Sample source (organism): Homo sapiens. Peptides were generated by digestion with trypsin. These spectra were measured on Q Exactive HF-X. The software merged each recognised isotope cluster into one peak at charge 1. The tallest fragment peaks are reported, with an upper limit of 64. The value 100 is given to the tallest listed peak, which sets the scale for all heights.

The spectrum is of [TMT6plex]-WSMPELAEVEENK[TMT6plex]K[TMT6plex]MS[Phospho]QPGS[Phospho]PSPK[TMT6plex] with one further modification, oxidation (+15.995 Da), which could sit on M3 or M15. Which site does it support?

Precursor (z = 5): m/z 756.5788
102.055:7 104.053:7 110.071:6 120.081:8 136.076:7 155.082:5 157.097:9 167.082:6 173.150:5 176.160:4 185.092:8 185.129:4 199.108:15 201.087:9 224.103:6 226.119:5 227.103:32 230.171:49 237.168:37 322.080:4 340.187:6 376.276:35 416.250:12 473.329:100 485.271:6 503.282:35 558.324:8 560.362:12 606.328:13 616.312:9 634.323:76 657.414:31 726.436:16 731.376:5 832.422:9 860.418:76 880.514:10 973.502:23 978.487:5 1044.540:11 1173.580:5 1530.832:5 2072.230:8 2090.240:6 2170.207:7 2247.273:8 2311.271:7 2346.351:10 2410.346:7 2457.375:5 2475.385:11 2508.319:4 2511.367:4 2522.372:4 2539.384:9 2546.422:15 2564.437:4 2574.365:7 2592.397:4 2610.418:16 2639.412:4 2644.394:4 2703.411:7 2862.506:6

It is M15, and not M3, that fits b3 at 634.323, b5 at 860.418 and b6 at 973.502. The peptide is [TMT6plex]-WSMPELAEVEENK[TMT6plex]K[TMT6plex]M[Oxidation]S[Phospho]QPGS[Phospho]PSPK[TMT6plex]; the site is M15.

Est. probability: 0.99
Ions assigned: 376.276 y1, 473.329 y2, 237.168 y2²⁺, 560.362 y3, 657.414 y4, 978.487 y7, 416.250 b1, 503.282 b2, 634.323 b3, 731.376 b4, 860.418 b5, 973.502 b6, 1044.540 b7, 1173.580 b8, 726.436 y5-H3PO4, 880.514 y7-H3PO4, 2508.319 y16-H3PO4, 485.271 b2-H2O, 616.312 b3-H2O, 2703.411 b17-H3PO4, 606.328 a3, 832.422 a5, 155.082 internal-PG, 157.097 internal-PS-CO, 167.082 internal-PS-H2O, 185.092 internal-PS, 185.129 internal-LA, 199.108 internal-PE-CO, 201.087 internal-AE, 226.119 internal-QP, 227.103 internal-PE, 322.080 internal-PGS[Phospho], 340.187 internal-PEL, 102.055 E immonium, 104.053 M immonium, 230.171 cleaved tag